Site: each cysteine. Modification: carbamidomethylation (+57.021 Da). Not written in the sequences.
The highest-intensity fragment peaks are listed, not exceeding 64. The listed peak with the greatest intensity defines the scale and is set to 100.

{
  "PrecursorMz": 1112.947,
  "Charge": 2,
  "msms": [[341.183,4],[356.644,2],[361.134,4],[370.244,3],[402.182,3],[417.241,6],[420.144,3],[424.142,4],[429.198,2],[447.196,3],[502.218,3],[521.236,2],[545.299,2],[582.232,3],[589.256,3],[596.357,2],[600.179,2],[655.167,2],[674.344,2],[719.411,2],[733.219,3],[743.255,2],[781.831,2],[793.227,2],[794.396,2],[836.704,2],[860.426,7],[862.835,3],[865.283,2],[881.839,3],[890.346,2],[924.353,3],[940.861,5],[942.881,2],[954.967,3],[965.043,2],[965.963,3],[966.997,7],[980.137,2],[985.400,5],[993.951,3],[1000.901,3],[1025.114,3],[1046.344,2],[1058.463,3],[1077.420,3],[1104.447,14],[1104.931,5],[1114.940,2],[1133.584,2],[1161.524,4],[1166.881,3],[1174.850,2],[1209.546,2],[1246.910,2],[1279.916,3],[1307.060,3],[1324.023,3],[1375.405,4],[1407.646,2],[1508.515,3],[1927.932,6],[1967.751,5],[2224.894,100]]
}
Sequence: AWSTGDCDNGGDEWEQEIR
Match confidence: very high, 99%
Modified residues: only the fixed ones
Molecular formula: C91H129N27O37S
Monoisotopic mass: 2223.8763 Da
Matched intensity: 18%
Bonds covered: 9 of 18
Measured neutral mass: 2223.879 Da
Order not fixed by the main ion series: G5-G10, G11-E13, E17-R19
Peak annotations: {"y3": 417.241, "y4": 545.299, "y5": 674.344, "y6": 860.426, "y15-NH3++": 881.839, "y15++": 890.346, "y16++": 940.861, "b10-H2O": 1046.344, "y18++": 1077.420, "prec-NH3++": 1104.447, "y9": 1161.524, "y17": 1967.751}

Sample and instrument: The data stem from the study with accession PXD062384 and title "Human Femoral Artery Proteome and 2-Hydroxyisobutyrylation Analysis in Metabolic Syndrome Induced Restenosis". Species of origin: Homo sapiens. The protease here was trypsin. MS/MS acquired on timsTOF Pro. The peak lists were processed by MaxQuant, which moves fragments of known charge to their 1+ m/z.